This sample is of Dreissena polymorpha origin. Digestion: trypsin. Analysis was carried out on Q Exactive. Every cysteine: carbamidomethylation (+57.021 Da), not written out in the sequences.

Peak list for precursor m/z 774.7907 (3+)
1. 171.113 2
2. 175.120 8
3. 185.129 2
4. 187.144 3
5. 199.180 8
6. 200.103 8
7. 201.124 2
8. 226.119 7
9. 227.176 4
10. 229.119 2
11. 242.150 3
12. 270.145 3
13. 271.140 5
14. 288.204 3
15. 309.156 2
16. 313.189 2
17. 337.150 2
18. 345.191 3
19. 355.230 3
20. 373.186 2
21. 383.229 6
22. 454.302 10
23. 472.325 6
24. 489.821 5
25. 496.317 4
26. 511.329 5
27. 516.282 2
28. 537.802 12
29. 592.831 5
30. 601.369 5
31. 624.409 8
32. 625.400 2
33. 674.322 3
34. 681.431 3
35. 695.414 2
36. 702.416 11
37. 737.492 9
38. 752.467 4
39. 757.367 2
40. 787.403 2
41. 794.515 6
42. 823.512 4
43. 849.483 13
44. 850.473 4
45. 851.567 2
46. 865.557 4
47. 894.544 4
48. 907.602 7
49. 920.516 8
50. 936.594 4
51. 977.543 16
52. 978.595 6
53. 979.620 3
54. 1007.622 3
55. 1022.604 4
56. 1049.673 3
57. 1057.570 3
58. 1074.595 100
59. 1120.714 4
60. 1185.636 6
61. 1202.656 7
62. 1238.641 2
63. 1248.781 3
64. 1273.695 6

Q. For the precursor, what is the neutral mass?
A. 2321.350 Da = 3 × (m/z − 1.00728).

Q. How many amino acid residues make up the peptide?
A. It has 23 residues.

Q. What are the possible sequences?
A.
1. LIKPTAIIGAAAQPGAFTEAILR (0.98)

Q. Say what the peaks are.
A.
| m/z | ion |
|---|---|
| 1074.595 | y10 |
| 977.543 | y9 |
| 849.483 | y7 |
| 537.802 | y10++ |
| 702.416 | y6 |
| 454.302 | b9++ |
| 737.492 | b7 |
| 175.120 | y1 |
| 199.180 | a2 |
| 920.516 | y8 |
| 624.409 | b6 |
| 200.103 | internal-AQ |
| 1202.656 | y11 |
| 907.602 | b9 |
| 226.119 | internal-QP |
| 1185.636 | y11-NH3 |
| 472.325 | y4 |
| 383.229 | internal-PTAI |
| 1273.695 | y12 |
| 601.369 | y5 |
| 271.140 | internal-AAQ |
| 592.831 | y11-H2O++ |
| 489.821 | b10++ |
| 227.176 | b2 |
| 496.317 | internal-PTAII |
| 1120.714 | b12 |
| 242.150 | internal-IGA |
| 1049.673 | b11 |
| 1248.781 | b13 |
| 270.145 | internal-PTA |
| 288.204 | y2 |
| 1057.570 | y10-NH3 |
| 185.129 | internal-AI |
| 171.113 | internal-IG |
| 313.189 | internal-IGAA |
| 373.186 | internal-PGAF |